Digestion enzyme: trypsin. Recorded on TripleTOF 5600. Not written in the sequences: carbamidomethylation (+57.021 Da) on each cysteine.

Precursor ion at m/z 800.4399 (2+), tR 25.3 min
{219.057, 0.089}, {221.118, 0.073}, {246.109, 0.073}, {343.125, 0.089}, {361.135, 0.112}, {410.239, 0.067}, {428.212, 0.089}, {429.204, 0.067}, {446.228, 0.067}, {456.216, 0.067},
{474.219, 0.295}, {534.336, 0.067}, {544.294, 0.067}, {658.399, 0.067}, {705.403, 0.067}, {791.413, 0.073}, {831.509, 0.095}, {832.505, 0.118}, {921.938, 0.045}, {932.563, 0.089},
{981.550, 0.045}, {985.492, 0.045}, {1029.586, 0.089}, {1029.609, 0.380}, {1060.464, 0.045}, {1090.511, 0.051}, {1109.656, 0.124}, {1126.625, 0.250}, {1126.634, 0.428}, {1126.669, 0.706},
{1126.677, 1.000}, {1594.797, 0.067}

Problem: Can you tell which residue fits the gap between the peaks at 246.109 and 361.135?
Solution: Difference 115.026, in line with aspartate (D) (residue mass 115.027).

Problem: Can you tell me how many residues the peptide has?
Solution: 15 residues in total.

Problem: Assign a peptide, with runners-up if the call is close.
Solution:
#1 SGTDLPPTPISVIFR - 0.99

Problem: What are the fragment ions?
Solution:
y(4): 534.336
y(7): 831.509
y(8): 932.563
y(9): 1029.609
y(10): 1126.669
b(3): 246.109
b(4): 361.135
b(5): 474.219
b(4)-H2O: 343.125
b(5)-H2O: 456.216
a(5): 446.228

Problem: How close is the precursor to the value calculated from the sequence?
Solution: The computed m/z is 800.4407; the error is therefore -1.0 ppm.